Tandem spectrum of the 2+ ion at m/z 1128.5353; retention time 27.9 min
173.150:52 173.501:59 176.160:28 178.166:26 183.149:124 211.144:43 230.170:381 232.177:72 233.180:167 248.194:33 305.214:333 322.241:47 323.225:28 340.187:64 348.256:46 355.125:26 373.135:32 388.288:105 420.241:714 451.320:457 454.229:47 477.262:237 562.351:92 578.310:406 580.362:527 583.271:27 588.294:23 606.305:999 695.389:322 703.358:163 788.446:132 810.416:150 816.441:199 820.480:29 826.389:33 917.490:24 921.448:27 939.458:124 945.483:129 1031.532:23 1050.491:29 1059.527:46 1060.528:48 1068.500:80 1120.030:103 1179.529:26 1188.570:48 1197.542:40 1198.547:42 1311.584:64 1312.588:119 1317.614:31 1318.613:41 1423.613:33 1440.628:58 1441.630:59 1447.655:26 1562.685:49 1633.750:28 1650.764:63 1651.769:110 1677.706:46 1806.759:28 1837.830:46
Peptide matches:
* (tmtpro)-DGEPIENEEEDDEK(tmtpro) - 99%
Mass error: -0.6 ppm; Bonds covered: 13 of 13; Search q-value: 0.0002; Observed mass: 2255.056 Da; Order taken from the database: none
Labelled peaks: 451.32 [y1]; 580.36 [y2]; 695.39 [y3]; 810.42 [y4]; 939.46 [y5]; 1068.50 [y6]; 1197.54 [y7]; 1311.58 [y8]; 1440.63 [y9]; 1650.76 [y11]; 420.24 [b1]; 477.26 [b2]; 606.31 [b3]; 703.36 [b4]; 816.44 [b5]; 945.48 [b6]; 1059.53 [b7]; 1188.57 [b8]; 1317.61 [b9]; 562.35 [y2-H2O]; 921.45 [y5-H2O]; 1050.49 [y6-H2O]; 1179.53 [y7-H2O]; 1423.61 [y9-NH3]; 1633.75 [y11-NH3]; 588.29 [b3-H2O]; 578.31 [a3]; 788.45 [a5]; 917.49 [a6]; 1031.53 [a7]; 1120.03 [precursor-NH3²⁺]; 183.15 [int. PI-CO]; 211.14 [int. PI]; 340.19 [int. EPI]; 355.13 [int. ENE-H2O]; 373.14 [int. ENE]; 454.23 [int. PIEN]; 583.27 [int. PIENE]; 305.21 [intact tag]; 1060.53 [b7 13C]; 1198.55 [y7 13C]; 1318.61 [b9 13C]; 1441.63 [y9 13C]; 1651.77 [y11 13C]

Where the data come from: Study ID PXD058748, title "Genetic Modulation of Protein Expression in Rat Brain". This one is from Rattus norvegicus. Peptides were generated by digestion with trypsin. Setup: Orbitrap Fusion, HCD.